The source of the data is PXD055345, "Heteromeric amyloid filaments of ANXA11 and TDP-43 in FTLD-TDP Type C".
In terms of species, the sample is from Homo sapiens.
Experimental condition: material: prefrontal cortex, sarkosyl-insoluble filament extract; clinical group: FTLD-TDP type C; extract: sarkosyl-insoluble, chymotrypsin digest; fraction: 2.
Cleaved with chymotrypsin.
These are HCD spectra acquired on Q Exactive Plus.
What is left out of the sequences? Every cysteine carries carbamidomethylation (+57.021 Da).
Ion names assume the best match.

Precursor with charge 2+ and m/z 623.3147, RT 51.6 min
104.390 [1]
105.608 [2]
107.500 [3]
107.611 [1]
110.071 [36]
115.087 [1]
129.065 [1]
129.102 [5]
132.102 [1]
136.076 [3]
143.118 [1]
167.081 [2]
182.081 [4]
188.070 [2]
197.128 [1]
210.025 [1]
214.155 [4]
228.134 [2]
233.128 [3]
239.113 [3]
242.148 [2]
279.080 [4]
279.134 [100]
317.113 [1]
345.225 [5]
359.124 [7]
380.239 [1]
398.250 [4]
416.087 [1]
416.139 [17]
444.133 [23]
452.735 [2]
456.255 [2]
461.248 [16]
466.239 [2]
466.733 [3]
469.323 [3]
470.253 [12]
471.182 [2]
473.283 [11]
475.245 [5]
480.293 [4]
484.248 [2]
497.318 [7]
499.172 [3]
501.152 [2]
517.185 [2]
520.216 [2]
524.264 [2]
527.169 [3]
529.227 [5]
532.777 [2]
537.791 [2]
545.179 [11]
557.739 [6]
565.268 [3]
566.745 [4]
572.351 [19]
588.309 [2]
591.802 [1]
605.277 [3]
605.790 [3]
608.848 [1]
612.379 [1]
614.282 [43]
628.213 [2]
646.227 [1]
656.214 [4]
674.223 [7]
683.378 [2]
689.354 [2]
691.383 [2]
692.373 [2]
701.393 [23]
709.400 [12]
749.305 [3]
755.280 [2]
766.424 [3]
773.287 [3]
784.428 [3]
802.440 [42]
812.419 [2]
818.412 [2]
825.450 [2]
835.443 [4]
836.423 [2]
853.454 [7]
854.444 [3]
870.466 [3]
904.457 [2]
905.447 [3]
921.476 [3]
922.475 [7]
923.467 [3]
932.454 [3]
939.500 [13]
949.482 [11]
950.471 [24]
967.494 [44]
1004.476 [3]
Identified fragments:
mz,ion
136.076,Imm-Y
182.081,y1
214.155,a2
242.148,b2
279.134,y2
380.239,b3-H2O
398.250,b3
469.323,a4
471.182,internal PN[Deamidated]GSN
475.245,b9-H2O++
480.293,b4-NH3
484.248,b9++
497.318,b4
524.264,b10-NH3++
532.777,b10++
691.383,b6-H2O
692.373,b6-NH3
709.400,b6
749.305,y7
766.424,b7
825.450,a8
835.443,b8-H2O
836.423,b8-NH3
853.454,b8
939.500,a9
949.482,b9-H2O
950.471,b9-NH3
967.494,b9
1004.476,y9
Peptide candidates:
#1 QIRVPN[Deamidated]GSNPY: very strong
Modified residues: deamidation on N6 | Formula: C54H84N16O18 | Calculated mass: 1244.6150 Da | Precursor mass error: -0.1 ppm | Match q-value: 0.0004 | Source protein: Heterogeneous nuclear ribonucleoprotein L-like (HNRNPLL, Q8WVV9) | Protein positions: 520-530 | Species: Homo sapiens | Order not shown by the fragments: Q1-I2, P5-N6